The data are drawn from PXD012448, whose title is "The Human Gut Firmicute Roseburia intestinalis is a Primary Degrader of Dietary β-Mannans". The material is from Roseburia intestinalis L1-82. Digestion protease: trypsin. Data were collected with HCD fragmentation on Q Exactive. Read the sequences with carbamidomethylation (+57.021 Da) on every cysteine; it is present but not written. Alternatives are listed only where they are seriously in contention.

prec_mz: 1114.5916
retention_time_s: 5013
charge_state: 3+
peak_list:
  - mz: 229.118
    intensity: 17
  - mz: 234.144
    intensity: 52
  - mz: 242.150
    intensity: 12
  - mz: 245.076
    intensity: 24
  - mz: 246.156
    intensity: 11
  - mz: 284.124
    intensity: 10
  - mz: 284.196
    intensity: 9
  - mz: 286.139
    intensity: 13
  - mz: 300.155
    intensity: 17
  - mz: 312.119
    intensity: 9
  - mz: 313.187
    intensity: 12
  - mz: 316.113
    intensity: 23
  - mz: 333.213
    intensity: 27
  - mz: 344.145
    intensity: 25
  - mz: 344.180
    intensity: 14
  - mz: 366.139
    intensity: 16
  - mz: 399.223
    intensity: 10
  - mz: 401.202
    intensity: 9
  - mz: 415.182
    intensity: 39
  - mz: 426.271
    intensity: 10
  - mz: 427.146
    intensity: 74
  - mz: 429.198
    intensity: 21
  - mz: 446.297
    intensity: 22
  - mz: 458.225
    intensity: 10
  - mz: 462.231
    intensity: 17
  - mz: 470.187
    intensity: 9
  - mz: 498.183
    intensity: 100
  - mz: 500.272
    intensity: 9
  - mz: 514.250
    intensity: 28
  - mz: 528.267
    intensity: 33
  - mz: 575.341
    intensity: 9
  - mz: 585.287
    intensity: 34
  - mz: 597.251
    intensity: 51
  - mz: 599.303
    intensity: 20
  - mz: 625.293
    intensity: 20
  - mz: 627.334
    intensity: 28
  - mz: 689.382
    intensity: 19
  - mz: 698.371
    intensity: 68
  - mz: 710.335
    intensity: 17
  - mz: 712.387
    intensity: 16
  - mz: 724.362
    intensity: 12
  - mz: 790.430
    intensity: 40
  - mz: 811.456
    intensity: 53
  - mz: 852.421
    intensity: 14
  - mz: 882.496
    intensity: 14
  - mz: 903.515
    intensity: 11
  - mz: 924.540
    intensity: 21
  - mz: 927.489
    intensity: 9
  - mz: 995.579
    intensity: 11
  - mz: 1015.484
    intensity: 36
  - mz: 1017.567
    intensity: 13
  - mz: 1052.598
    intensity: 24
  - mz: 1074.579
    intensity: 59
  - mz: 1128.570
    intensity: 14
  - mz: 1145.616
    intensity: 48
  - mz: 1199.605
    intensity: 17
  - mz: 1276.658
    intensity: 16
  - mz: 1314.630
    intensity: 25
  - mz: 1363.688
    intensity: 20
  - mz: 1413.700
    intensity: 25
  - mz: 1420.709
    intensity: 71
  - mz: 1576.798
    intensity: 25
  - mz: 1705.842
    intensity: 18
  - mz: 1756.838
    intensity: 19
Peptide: IADEVVAIIAGLAATEVEGVGSMAGNITNELVSK, very strong
Calculated monoisotopic mass: 3340.7436 Da
Precursor error: +2.8 ppm
Share of listed intensity explained: 59%
Taxon: Roseburia intestinalis
Neutral mass: 3340.753 Da
Residues the ladder does not order: I1-D3, L12-V17, G19-V20, G25-N26, S33-K34
Peak identities: EV internal at 229.118, y2 at 234.144, IAG internal at 242.150, DE internal at 245.076, VAI internal at 284.196, VEG internal at 286.139, b3 at 300.155, AGLA internal at 313.187, ADE internal at 316.113, y3 at 333.213, DEV internal at 344.145, EVVA internal at 399.223, a4 at 401.202, ADEV internal at 415.182, b4 at 429.198, y4 at 446.297, ITNE internal at 458.225, y9-H2O^2+ at 500.272, b5 at 528.267, y5 at 575.341, b6 at 627.334, y6 at 689.382, b7 at 698.371, y7 at 790.430, b8 at 811.456, y8 at 903.515, b9 at 924.540, b10 at 995.579, b11 at 1052.598, y10 at 1074.579, y11 at 1145.616, y12 at 1276.658, y13 at 1363.688, y14 at 1420.709, y16 at 1576.798, y17 at 1705.842